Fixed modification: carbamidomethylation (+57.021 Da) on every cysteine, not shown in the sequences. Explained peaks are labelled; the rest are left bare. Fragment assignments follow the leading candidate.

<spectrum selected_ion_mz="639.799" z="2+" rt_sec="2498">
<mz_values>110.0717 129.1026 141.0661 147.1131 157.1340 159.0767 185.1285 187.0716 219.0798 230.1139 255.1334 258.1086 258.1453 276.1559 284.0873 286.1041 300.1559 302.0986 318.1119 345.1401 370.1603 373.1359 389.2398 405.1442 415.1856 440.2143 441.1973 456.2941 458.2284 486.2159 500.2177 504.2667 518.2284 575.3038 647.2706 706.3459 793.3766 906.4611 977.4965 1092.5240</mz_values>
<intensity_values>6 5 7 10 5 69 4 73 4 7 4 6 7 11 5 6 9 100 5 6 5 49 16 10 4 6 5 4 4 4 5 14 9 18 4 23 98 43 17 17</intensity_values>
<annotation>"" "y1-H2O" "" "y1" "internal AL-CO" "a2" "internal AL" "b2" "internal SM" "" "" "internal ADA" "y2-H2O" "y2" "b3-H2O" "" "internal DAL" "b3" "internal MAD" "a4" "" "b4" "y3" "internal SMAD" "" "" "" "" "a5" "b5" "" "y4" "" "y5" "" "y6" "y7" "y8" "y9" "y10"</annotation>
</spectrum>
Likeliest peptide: DADALSMADLEK, very high
Mods: none
Molecular formula: C52H87N13O22S
Calculated mass: 1277.5809 Da
Matched intensity: 90%
Source protein: Dihydrolipoyllysine-residue succinyltransferase component of 2-oxoglutarate dehydrogenase complex (odhB, A0A6L9JJH7)
Position in protein: 287-298
Species: Photorhabdus laumondii
Observed mass: 1277.583 Da

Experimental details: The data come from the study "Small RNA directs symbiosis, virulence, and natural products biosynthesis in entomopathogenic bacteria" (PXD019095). The sample comes from Photorhabdus laumondii. The sample was digested using trypsin. Spectra from Q Exactive.